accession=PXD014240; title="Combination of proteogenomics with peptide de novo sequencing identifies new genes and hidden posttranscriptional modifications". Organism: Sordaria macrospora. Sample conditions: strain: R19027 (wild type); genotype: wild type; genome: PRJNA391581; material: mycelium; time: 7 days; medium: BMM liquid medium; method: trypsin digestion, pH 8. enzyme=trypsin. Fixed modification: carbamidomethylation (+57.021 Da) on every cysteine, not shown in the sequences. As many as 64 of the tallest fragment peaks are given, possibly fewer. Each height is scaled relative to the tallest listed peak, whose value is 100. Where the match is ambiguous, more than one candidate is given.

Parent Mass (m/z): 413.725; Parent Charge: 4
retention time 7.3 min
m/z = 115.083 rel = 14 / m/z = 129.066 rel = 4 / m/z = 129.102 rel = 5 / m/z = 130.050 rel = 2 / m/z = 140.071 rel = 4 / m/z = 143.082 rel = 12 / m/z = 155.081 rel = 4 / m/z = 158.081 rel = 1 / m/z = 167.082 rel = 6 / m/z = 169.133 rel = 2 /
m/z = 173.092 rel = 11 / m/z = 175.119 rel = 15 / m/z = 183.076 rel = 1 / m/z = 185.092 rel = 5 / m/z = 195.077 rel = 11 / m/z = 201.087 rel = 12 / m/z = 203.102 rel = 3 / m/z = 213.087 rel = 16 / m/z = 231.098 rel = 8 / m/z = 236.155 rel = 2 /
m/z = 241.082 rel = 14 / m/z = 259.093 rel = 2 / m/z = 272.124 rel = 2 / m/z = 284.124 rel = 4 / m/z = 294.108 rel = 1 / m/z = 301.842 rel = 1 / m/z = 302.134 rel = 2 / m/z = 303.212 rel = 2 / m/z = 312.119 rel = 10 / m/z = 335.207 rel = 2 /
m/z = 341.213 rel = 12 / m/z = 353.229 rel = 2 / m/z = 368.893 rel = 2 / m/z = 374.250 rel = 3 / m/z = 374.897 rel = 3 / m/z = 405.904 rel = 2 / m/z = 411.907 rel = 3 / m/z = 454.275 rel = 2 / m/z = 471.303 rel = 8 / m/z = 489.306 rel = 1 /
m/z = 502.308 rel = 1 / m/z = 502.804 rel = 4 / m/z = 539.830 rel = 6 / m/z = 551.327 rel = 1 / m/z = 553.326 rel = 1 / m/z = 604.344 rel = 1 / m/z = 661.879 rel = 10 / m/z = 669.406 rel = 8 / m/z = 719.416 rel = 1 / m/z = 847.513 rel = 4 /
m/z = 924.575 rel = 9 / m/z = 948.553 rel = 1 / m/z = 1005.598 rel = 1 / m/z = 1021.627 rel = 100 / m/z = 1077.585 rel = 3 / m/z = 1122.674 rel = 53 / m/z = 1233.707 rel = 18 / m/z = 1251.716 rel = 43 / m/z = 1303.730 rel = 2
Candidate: EEAAETPVRPTPAKR
Assignment confidence: 0.99
Could also be: n/a
PTMs: none; Chemical formula: C70H118N22O24; Monoisotopic mass: 1650.8689 Da; Matched intensity: 77%; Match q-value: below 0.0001; Source protein: PH domain-containing protein (SMACR_00211, A0A8S9A1B3); Residues: 324-338
Fragment ions: 1021.627 = y9; 1122.674 = y10; 1251.716 = y11; 1233.707 = y11-H2O; 175.119 = y1; 241.082 = b2-H2O; 201.087 = int EA; 341.213 = y9^3; 143.082 = int AA; 173.092 = int EA-CO; 661.879 = y12^2; 312.119 = b3-H2O; 924.575 = y8; 231.098 = a2; 669.406 = y6; 471.303 = y4; 502.804 = y9-NH3^2; 374.897 = y10^3; 374.250 = y3; 259.093 = b2; 353.229 = int PVR; 302.134 = a3; 272.124 = int EAA; 454.275 = y4-NH3; 236.155 = y4^2; 335.207 = y6^2; 303.212 = y2; 183.076 = int EA-H2O; 553.326 = y10-NH3^2; 502.308 = y9-H2O^2; 551.327 = int PVRPT